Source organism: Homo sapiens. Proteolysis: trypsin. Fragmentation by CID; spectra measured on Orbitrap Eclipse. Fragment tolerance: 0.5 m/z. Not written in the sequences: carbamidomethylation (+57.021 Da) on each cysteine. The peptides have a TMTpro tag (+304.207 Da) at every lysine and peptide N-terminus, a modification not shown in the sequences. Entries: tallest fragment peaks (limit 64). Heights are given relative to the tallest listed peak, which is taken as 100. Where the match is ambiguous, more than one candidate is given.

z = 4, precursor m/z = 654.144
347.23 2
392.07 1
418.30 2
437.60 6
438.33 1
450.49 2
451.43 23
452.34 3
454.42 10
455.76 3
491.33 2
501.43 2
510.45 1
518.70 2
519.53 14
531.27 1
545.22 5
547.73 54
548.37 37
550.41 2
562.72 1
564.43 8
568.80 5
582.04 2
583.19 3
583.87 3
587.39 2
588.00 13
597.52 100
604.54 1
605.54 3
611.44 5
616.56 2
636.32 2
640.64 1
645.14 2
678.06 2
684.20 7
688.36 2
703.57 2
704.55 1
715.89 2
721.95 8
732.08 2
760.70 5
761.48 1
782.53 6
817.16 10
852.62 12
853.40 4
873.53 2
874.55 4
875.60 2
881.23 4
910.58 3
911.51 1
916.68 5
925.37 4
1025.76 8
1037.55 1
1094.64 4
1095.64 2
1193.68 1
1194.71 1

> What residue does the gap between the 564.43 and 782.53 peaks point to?
Between the peaks lies a gap of 218.10, matching tryptophan (W) with dioxidation, for which the residue mass is 218.07.

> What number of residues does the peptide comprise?
Residues: 18.

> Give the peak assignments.
451.43 (y1), 564.43 (y2), 782.53 (y3), 910.58 (y5), 455.76 (y5^2+), 491.33 (y6^2+), 1094.64 (y7), 547.73 (y7^2+), 454.42 (b3^2+), 588.00 (b6^2+), 616.56 (b7^2+), 760.70 (b11^2+), 817.16 (b12^2+), 852.62 (b13^2+), 881.23 (b14^2+), 916.68 (b15^2+), 1025.76 (b16^2+), 452.34 (y1 iso1), 911.51 (y5 iso1), 1095.64 (y7 iso1)

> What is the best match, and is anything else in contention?
LGKPGLGGSSGLAGAW[Dioxidation]LK [fairly confident, 90%]

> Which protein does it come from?
Methylated-DNA--protein-cysteine methyltransferase (MGMT, P16455), residues 176 to 193.

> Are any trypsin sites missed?
Zero.

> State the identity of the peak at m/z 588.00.
m/z 588.00: b6^2+, the first 6 residues (LGKPGL), charge 2+.

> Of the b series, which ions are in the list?
b3, b6, b7, b11, b12, b13, b14, b15 and b16.